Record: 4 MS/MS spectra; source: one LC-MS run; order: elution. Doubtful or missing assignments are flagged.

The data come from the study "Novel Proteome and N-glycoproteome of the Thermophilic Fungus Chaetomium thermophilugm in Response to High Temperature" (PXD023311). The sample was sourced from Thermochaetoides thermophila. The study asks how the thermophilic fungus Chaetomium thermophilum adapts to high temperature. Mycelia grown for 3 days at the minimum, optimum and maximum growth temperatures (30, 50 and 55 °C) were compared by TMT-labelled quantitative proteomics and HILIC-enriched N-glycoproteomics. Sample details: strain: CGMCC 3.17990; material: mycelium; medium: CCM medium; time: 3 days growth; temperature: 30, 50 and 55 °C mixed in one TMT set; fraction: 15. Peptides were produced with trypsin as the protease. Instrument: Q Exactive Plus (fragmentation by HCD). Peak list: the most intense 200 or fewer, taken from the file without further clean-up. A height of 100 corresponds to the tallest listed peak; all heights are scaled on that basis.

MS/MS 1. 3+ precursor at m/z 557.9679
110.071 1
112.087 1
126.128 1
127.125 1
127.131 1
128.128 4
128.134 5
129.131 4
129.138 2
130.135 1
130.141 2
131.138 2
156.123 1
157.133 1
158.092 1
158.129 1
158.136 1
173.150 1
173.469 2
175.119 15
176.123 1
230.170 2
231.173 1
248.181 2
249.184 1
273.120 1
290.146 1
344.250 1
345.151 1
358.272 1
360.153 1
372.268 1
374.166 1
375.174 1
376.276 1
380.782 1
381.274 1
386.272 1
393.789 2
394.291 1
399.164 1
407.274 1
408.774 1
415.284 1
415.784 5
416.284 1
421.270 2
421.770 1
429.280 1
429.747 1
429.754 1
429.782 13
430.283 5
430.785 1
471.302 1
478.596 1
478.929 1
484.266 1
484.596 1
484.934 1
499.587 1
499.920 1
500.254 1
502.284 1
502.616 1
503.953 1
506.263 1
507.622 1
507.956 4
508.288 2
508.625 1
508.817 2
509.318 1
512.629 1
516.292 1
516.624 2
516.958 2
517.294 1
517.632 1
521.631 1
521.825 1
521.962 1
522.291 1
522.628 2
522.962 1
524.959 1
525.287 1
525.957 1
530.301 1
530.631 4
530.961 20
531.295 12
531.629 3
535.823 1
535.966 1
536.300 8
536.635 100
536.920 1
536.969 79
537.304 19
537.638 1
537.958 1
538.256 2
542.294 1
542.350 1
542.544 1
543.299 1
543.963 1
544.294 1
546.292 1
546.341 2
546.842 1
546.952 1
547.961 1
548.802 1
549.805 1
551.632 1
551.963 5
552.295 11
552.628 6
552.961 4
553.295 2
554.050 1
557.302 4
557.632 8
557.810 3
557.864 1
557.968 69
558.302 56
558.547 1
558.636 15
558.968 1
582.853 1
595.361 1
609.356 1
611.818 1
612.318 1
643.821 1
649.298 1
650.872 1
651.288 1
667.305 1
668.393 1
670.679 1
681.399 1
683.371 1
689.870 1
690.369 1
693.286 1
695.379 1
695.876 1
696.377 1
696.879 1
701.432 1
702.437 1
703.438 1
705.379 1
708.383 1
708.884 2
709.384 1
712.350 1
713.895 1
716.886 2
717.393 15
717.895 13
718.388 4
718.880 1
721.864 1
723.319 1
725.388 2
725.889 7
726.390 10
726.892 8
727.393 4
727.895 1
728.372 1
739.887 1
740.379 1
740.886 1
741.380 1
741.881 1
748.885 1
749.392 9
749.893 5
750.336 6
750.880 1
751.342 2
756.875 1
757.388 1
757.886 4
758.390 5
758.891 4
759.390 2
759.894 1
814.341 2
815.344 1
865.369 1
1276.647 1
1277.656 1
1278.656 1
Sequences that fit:
* [+229.1629]-RK[+229.1629]DM[+15.9949]EFTDR	probable
Modified residues: a TMT 6/10/11-plex tag on the N-terminus, a TMT 6/10/11-plex tag on K2 and oxidation on M4; Calculated monoisotopic mass: 1670.8816 Da; Mass error: +0.2 ppm; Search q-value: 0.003; Species: Chaetomium thermophilum; Residues whose order the peaks leave open: E5-T7
Assigned peaks:
m/z 112.087: R-NH3 immonium
m/z 126.128: reporter ion
m/z 127.125: reporter ion
m/z 127.131: reporter ion
m/z 128.128: reporter ion
m/z 128.134: reporter ion
m/z 129.131: reporter ion
m/z 129.138: reporter ion
m/z 130.135: reporter ion
m/z 130.141: reporter ion
m/z 131.138: reporter ion
m/z 158.092: y1-NH3
m/z 175.119: y1
m/z 176.123: y1 isotope
m/z 230.170: whole tag
m/z 231.173: whole tag isotope
m/z 273.120: y2-NH3
m/z 290.146: y2
m/z 372.268: b2^2+
m/z 374.166: y3-NH3
m/z 386.272: b1
m/z 399.164: y6-NH3^2+
m/z 421.270: b3-NH3^2+
m/z 421.770: b3-NH3^2+ isotope
m/z 429.782: b3^2+
m/z 430.283: b3^2+ isotope
m/z 430.785: b3^2+ 2nd isotope
m/z 536.635: precursor-CH4SO^3+
m/z 536.969: precursor-CH4SO^3+ isotope
m/z 537.304: precursor-CH4SO^3+ 2nd isotope
m/z 537.638: precursor-CH4SO^3+ 3rd isotope
m/z 551.963: precursor-H2O^3+
m/z 552.295: precursor-NH3^3+
m/z 552.628: precursor-NH3^3+ isotope
m/z 552.961: precursor-NH3^3+ 2nd isotope
m/z 553.295: precursor-NH3^3+ 3rd isotope
m/z 557.968: precursor^3+
m/z 558.302: precursor^3+ isotope
m/z 558.636: precursor^3+ 2nd isotope
m/z 558.968: precursor^3+ 3rd isotope
m/z 611.818: y8-CH4SO^2+
m/z 612.318: y8-CH4SO^2+ isotope
m/z 643.821: y8^2+
m/z 649.298: y5-H2O
m/z 667.305: y5
m/z 683.371: b7-NH3^2+
m/z 740.886: b8-NH3^2+
m/z 749.392: b8^2+
m/z 749.893: b8^2+ isotope
m/z 814.341: y6
m/z 815.344: y6 isotope
m/z 865.369: y7-CH4SO

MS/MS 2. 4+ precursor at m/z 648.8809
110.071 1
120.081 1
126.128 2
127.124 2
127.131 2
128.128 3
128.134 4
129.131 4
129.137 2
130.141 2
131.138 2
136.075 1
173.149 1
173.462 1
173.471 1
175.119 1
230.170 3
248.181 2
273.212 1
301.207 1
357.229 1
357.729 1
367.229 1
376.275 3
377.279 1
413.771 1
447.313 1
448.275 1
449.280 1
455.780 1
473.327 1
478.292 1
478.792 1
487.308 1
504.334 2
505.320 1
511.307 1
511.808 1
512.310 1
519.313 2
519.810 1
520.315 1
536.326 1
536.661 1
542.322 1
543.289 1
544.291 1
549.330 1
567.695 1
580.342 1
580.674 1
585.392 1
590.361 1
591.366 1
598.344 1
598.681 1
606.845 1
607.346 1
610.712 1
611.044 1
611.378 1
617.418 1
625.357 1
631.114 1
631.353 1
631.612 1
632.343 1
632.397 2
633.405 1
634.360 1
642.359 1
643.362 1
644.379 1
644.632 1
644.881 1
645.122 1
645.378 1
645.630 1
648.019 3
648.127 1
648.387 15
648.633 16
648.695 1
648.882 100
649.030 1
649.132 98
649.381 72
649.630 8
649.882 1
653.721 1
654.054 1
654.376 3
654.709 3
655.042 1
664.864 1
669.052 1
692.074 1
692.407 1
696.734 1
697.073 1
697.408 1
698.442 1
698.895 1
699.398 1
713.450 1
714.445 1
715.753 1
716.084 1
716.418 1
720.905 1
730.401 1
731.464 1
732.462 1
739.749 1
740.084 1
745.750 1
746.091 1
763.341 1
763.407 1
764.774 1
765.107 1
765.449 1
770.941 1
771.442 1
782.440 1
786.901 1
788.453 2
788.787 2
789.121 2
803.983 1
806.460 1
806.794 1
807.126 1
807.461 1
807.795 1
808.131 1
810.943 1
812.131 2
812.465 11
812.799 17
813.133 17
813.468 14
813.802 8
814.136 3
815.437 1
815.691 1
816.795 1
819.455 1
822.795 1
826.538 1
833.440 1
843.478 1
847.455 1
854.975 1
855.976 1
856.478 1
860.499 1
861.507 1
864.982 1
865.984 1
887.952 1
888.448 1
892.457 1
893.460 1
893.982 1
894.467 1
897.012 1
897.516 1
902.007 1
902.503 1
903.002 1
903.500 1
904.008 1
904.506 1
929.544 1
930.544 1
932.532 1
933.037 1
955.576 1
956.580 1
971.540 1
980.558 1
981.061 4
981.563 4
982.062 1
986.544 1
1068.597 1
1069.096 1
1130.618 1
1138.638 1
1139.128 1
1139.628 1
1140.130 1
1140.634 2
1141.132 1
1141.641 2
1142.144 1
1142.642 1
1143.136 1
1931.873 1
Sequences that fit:
* [+229.1629]-AFAIPAGEK[+229.1629]K[+229.1629]EEEEK[+229.1629]	secure
Modified residues: a TMT 6/10/11-plex tag on the N-terminus, a TMT 6/10/11-plex tag on K9, a TMT 6/10/11-plex tag on K10 and a TMT 6/10/11-plex tag on K15; Calculated monoisotopic mass: 2591.4982 Da; Mass error: -1.4 ppm; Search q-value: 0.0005; Species: Chaetomium thermophilum; Residues whose order the peaks leave open: G7-E8
Assigned peaks:
m/z 120.081: F immonium
m/z 126.128: reporter ion
m/z 127.124: reporter ion
m/z 127.131: reporter ion
m/z 128.128: reporter ion
m/z 128.134: reporter ion
m/z 129.131: reporter ion
m/z 129.137: reporter ion
m/z 130.141: reporter ion
m/z 131.138: reporter ion
m/z 230.170: whole tag
m/z 273.212: a1
m/z 301.207: b1
m/z 376.275: y1
m/z 377.279: y1 isotope
m/z 448.275: b2
m/z 449.280: b2 isotope
m/z 487.308: y2-H2O
m/z 505.320: y2
m/z 519.313: b3
m/z 520.315: b3 isotope
m/z 536.326: y7^3+
m/z 536.661: y7^3+ isotope
m/z 567.695: b10^3+
m/z 598.344: y9^3+
m/z 598.681: y9^3+ isotope
m/z 610.712: b11^3+
m/z 611.044: b11^3+ isotope
m/z 611.378: b11^3+ 2nd isotope
m/z 625.357: y6^2+
m/z 632.397: b4
m/z 633.405: b4 isotope
m/z 634.360: y3
m/z 644.379: precursor-H2O^4+
m/z 644.632: precursor-NH3^4+
m/z 644.881: precursor-NH3^4+ isotope
m/z 648.882: precursor^4+
m/z 649.132: precursor^4+ isotope
m/z 649.381: precursor^4+ 2nd isotope
m/z 649.630: precursor^4+ 3rd isotope
m/z 653.721: b12^3+
m/z 654.054: b12^3+ isotope
m/z 654.376: y11^3+
m/z 654.709: y11^3+ isotope
m/z 655.042: y11^3+ 2nd isotope
m/z 692.074: y12^3+
m/z 692.407: y12^3+ isotope
m/z 696.734: b13^3+
m/z 697.073: b13^3+ isotope
m/z 697.408: b13^3+ 2nd isotope
m/z 715.753: y13^3+
m/z 716.084: y13^3+ isotope
m/z 716.418: y13^3+ 2nd isotope
m/z 739.749: b14^3+
m/z 740.084: b14^3+ isotope
m/z 763.407: y4
m/z 764.774: y14^3+
m/z 765.107: y14^3+ isotope
m/z 803.983: y7^2+
m/z 892.457: y5
m/z 893.460: y5 isotope
m/z 897.012: y9^2+
m/z 897.516: y9^2+ isotope
m/z 932.532: y10^2+
m/z 933.037: y10^2+ isotope
m/z 981.061: y11^2+
m/z 981.563: y11^2+ isotope
m/z 982.062: y11^2+ 2nd isotope
m/z 986.544: b8

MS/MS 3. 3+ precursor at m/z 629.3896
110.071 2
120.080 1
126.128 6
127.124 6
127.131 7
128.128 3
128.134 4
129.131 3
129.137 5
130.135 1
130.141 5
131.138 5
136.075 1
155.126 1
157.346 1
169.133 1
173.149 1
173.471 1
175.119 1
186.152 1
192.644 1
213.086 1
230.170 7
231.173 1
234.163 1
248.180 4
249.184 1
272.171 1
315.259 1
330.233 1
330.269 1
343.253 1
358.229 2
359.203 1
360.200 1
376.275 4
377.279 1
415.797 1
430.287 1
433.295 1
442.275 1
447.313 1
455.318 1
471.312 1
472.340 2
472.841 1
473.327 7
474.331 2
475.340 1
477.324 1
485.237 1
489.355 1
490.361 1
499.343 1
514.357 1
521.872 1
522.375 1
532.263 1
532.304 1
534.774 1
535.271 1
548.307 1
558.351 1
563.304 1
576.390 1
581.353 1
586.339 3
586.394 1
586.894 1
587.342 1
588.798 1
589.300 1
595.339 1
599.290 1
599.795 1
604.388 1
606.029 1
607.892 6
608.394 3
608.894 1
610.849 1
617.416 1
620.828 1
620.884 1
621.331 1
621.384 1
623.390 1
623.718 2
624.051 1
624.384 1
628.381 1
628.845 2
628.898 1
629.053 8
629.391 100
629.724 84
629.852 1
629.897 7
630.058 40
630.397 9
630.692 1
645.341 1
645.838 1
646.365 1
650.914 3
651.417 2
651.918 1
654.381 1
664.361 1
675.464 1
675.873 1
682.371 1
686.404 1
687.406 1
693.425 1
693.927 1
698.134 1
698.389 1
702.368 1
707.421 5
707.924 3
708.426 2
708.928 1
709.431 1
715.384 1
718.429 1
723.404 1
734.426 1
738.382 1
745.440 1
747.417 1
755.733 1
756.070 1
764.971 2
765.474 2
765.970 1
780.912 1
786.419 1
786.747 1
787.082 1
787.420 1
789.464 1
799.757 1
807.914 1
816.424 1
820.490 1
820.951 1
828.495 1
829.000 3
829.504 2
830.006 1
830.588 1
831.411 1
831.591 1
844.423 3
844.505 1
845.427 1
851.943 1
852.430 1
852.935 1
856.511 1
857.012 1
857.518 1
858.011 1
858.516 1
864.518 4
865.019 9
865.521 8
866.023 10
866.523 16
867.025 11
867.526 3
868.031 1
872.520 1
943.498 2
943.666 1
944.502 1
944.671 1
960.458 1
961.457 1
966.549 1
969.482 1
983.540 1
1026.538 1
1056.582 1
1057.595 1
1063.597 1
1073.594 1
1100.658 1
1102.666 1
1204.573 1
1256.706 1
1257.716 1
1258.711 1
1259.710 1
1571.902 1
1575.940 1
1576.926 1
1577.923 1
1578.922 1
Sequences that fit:
* [+229.1629]-QLDEEVIK[+229.1629]PK[+229.1629]	secure
Modified residues: a TMT 6/10/11-plex tag on the N-terminus, a TMT 6/10/11-plex tag on K8 and a TMT 6/10/11-plex tag on K10; Calculated monoisotopic mass: 1885.1493 Da; Mass error: -1.2 ppm; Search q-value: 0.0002; Species: Chaetomium thermophilum; Residues whose order the peaks leave open: none
Assigned peaks:
m/z 126.128: reporter ion
m/z 127.124: reporter ion
m/z 127.131: reporter ion
m/z 128.128: reporter ion
m/z 128.134: reporter ion
m/z 129.131: reporter ion
m/z 129.137: reporter ion
m/z 130.135: reporter ion
m/z 130.141: reporter ion
m/z 131.138: reporter ion
m/z 230.170: whole tag
m/z 231.173: whole tag isotope
m/z 330.233: a1
m/z 358.229: b1
m/z 376.275: y1
m/z 377.279: y1 isotope
m/z 415.797: y3^2+
m/z 455.318: y2-H2O
m/z 471.312: b2
m/z 472.340: y4^2+
m/z 472.841: y4^2+ isotope
m/z 473.327: y2
m/z 474.331: y2 isotope
m/z 521.872: y5^2+
m/z 522.375: y5^2+ isotope
m/z 558.351: a3
m/z 586.339: b3
m/z 586.394: y6^2+
m/z 586.894: y6^2+ isotope
m/z 587.342: b3 isotope
m/z 623.390: precursor-H2O^3+
m/z 623.718: precursor-NH3^3+
m/z 624.051: precursor-NH3^3+ isotope
m/z 624.384: precursor-NH3^3+ 2nd isotope
m/z 629.391: precursor^3+
m/z 629.724: precursor^3+ isotope
m/z 630.058: precursor^3+ 2nd isotope
m/z 630.397: precursor^3+ 3rd isotope
m/z 650.914: y7^2+
m/z 651.417: y7^2+ isotope
m/z 651.918: y7^2+ 2nd isotope
m/z 707.421: b8^2+
m/z 707.924: b8^2+ isotope
m/z 708.426: b8^2+ 2nd isotope
m/z 708.928: b8^2+ 3rd isotope
m/z 715.384: b4
m/z 764.971: y9^2+
m/z 765.474: y9^2+ isotope
m/z 765.970: y9^2+ 2nd isotope
m/z 816.424: a5
m/z 830.588: y3
m/z 831.591: y3 isotope
m/z 844.423: b5
m/z 845.427: b5 isotope
m/z 943.498: b6
m/z 943.666: y4
m/z 944.502: b6 isotope
m/z 944.671: y4 isotope
m/z 1056.582: b7
Looks chimeric with: [+229.1629]-GPPNSPFEEGIYHGR, charge 3, m/z 629.32; its peaks: y1 175.119, y4 532.263, b4 595.339, b5 682.371, y6 702.368, y7 831.411, y8 960.458, y10 1204.573

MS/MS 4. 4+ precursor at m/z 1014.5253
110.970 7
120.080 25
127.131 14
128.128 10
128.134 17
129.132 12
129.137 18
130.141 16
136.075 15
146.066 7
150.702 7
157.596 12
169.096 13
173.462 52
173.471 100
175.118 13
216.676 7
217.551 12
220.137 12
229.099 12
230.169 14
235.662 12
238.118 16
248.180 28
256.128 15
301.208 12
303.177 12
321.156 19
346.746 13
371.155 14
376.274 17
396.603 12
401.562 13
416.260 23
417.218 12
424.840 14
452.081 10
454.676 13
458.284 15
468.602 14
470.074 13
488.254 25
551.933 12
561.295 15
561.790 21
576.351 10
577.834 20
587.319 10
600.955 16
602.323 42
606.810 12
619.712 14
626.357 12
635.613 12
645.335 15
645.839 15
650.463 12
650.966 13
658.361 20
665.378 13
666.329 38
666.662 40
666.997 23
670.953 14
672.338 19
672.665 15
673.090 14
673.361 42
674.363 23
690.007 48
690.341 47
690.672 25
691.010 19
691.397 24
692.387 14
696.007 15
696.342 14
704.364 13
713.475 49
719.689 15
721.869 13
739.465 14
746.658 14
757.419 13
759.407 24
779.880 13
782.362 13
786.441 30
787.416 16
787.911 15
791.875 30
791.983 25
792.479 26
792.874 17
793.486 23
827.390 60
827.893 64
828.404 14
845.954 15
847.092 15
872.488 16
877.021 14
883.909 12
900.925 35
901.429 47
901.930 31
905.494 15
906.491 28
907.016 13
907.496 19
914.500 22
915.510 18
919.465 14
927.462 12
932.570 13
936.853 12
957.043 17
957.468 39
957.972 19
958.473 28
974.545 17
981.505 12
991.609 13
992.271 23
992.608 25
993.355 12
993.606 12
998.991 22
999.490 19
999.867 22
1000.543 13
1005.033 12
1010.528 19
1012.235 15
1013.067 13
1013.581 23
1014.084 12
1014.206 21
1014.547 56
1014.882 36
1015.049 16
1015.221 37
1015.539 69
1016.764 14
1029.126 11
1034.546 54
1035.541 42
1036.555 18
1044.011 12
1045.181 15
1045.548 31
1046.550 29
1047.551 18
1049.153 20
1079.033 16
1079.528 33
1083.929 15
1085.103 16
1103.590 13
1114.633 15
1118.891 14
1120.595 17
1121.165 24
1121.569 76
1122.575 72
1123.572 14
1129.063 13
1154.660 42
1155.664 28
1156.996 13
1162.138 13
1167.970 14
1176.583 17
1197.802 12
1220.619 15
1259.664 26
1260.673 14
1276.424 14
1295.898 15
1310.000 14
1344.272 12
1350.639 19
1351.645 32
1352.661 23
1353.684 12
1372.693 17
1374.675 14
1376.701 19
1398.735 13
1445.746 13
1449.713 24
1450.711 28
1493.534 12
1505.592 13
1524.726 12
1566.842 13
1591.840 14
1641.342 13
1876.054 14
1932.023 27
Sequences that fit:
* [+229.1629]-AIPHVDMEPM[+15.9949]TDAFLTAAVLAAVADGTTQITGIANQR	favoured
* [+229.1629]-AIPHVDM[+15.9949]EPMTDAFLTAAVLAAVADGTTQITGIANQR	outside chance
These differ only in where the modification sits.
Species: Chaetomium thermophilum
Assigned peaks for the leading candidate:
m/z 120.080: F immonium
m/z 127.131: reporter ion
m/z 128.128: reporter ion
m/z 128.134: reporter ion
m/z 129.132: reporter ion
m/z 129.137: reporter ion
m/z 130.141: reporter ion
m/z 175.118: y1
m/z 230.169: whole tag
m/z 301.208: b1
m/z 303.177: y2
m/z 417.218: y3
m/z 488.254: y4
m/z 561.790: b8^2+
m/z 658.361: y6
m/z 759.407: y7
m/z 791.875: b12^2+
m/z 827.390: b13^2+
m/z 827.893: b13^2+ isotope
m/z 872.488: y8
m/z 900.925: b14^2+
m/z 901.429: b14^2+ isotope
m/z 901.930: b14^2+ 2nd isotope
m/z 957.468: b15^2+
m/z 957.972: b15^2+ isotope
m/z 958.473: b15^2+ 2nd isotope
m/z 998.991: b16-H2O^2+
m/z 999.490: b16-H2O^2+ isotope
m/z 1000.543: y9
m/z 1079.033: b18^2+
m/z 1079.528: b18^2+ isotope
m/z 1220.619: b21^2+
m/z 1259.664: y12
m/z 1260.673: y12 isotope
m/z 1374.675: y13
m/z 1445.746: y14
m/z 1449.713: b11-H2O
m/z 1450.711: b11-H2O isotope
Looks chimeric with: [+229.1629]-VAYQSQQSPASTLVSSMMQLAGEIGAR, charge 3, m/z 1013.86; its peaks: y4 416.260, y6 602.323, y7 673.361, b4 691.397, y8 786.441, y9 914.500, b7 1034.546, b8 1121.569, y11 1176.583, y13 1350.639, b11 1376.701